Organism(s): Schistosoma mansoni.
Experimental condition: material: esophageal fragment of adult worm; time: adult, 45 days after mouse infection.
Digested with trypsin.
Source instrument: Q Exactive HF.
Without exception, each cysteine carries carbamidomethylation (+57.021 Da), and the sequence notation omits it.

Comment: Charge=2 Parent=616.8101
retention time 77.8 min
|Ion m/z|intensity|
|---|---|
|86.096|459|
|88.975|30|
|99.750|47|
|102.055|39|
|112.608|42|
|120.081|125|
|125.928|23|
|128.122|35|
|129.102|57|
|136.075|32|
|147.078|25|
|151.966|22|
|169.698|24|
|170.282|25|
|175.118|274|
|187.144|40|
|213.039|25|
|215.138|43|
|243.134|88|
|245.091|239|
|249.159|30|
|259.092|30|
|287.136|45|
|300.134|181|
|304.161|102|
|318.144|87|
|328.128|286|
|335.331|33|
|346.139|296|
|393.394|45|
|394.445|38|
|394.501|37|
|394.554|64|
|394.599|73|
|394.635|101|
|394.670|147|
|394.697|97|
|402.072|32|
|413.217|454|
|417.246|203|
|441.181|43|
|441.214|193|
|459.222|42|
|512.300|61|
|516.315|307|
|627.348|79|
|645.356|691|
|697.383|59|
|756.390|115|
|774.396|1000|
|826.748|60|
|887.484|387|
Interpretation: FN[Ammonia-loss]TLEEVIER
P(correct): 0.75
Neutral mass: 1231.606 Da
Peak identities: Imm-L/I 86.096, Imm-E 102.055, Imm-F 120.081, y1 175.118, TL-CO internal 187.144, TL internal 215.138, LE internal 243.134, b2 245.091, EE internal 259.092, y2-NH3 287.136, y2 304.161, a3 318.144, b3-H2O 328.128, b3 346.139, y3 417.246, b4-H2O 441.214, b4 459.222, y4 516.315, y5-H2O 627.348, y5 645.356, y6-H2O 756.390, y6 774.396, y7 887.484